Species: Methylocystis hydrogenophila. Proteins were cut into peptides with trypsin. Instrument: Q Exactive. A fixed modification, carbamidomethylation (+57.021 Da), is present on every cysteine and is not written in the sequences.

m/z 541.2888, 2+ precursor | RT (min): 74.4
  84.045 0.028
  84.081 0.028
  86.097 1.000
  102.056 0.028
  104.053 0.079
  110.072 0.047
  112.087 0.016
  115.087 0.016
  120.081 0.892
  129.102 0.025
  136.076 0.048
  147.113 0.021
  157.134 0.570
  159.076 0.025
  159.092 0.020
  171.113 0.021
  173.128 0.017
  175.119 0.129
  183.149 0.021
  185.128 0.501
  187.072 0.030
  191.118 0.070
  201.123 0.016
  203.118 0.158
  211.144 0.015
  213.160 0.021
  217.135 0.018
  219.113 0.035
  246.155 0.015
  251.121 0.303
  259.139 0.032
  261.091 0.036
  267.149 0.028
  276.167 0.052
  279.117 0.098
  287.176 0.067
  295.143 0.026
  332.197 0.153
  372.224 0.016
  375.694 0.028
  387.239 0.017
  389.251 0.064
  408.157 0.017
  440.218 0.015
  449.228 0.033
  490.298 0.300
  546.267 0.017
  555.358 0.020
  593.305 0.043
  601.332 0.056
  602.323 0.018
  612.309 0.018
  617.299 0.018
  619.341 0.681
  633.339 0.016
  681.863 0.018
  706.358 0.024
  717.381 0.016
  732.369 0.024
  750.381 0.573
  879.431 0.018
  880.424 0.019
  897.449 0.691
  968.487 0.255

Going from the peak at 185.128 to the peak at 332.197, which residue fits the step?
Gap 147.069: phenylalanine (F), residue mass 147.068.

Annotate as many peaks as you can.
175.119	y1 +R
276.167	y2 +T
389.251	y3 +L
490.298	y4 +T
619.341	y5 +E
750.381	y6 +M
375.694	y6²⁺
897.449	y7 +F
449.228	y7²⁺
968.487	y8 +A
185.128	b2 +LA
332.197	b3 +F
259.139	y2-NH3
372.224	y3-NH3
601.332	y5-H2O
732.369	y6-H2O
879.431	y7-H2O
880.424	y7-NH3
157.134	a2
191.118	internal AF-CO
219.113	internal AF
251.121	internal FM-CO
261.091	internal ME
279.117	internal FM
408.157	internal FME
84.045	Imm-E-H2O
86.097	Imm-L/I
102.056	Imm-E
104.053	Imm-M
112.087	Imm-R-NH3
120.081	Imm-F

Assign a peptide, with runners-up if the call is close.
LAFMETLTR
Match probability: 0.99
Close rivals: -

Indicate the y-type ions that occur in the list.
y1, y2, y3, y4, y5, y6, y7 and y8.

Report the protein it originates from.
Exodeoxyribonuclease III (xth, A0ABX6EHQ1, Methylocystis rosea), residues 126 to 134.

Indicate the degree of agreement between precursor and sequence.
The theoretical value, m/z 541.2892, yields a relative error of -0.7 ppm.